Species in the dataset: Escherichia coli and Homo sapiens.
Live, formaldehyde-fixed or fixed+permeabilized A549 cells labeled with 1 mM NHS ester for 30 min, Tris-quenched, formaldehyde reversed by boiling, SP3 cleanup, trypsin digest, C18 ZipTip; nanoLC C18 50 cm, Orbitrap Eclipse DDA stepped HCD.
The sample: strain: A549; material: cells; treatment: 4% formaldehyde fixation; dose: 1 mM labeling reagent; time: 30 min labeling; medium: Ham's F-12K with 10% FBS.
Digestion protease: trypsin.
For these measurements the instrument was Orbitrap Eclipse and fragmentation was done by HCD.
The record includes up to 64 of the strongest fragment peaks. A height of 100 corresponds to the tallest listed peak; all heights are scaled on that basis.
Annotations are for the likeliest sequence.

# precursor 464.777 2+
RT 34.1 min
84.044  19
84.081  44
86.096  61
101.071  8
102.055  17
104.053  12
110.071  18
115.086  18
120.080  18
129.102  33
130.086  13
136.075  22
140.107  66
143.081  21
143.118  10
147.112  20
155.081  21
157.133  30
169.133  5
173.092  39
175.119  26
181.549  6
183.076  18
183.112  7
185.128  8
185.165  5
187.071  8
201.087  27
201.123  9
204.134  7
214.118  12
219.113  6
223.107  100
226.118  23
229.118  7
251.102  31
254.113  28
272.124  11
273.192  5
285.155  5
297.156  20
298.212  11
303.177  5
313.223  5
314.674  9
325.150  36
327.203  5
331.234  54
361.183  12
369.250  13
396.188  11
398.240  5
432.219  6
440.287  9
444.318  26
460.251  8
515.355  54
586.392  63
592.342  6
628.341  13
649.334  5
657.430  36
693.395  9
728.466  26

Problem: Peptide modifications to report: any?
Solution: Yes. What should be reported: propionylation on K8.

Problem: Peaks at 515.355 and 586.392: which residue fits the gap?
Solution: Spacing 71.037 -> alanine (A), residue mass 71.037.

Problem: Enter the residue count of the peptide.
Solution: 9 residues.

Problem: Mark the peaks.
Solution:
m/z 147.11: y1
m/z 331.23: y2
m/z 444.32: y3
m/z 515.36: y4
m/z 586.39: y5
m/z 657.43: y6
m/z 728.47: y7
m/z 201.09: b2
m/z 272.12: b3
m/z 129.10: y1-H2O
m/z 130.09: y1-NH3
m/z 313.22: y2-H2O
m/z 183.08: b2-H2O
m/z 254.11: b3-H2O
m/z 325.15: b4-H2O
m/z 396.19: b5-H2O
m/z 102.06: a1
m/z 173.09: a2
m/z 115.09: internal-AA-CO
m/z 143.08: internal-AA
m/z 157.13: internal-AL-CO
m/z 185.13: internal-AL
m/z 214.12: internal-AAA
m/z 285.16: internal-AAAA
m/z 298.21: internal-LK(+56.03)
m/z 327.20: internal-AAAL
m/z 369.25: internal-ALK(+56.03)
m/z 440.29: internal-AALK(+56.03)
m/z 84.04: imm E-H2O
m/z 84.08: imm K-NH3
m/z 86.10: imm L/I

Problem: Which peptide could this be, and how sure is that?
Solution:
- EAAAAALK(+56.03)K - 0.90

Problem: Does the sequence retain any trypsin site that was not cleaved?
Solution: None present.

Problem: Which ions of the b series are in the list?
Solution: b2 and b3.

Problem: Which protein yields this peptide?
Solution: NAD(P)H dehydrogenase [quinone] 1 (NQO1, P15559, Homo sapiens), residues 24 to 32; number of other genes with the same peptide: 1.

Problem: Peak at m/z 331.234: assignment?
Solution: m/z 331.234 is y2: the last 2 residues (KK), charge 1+.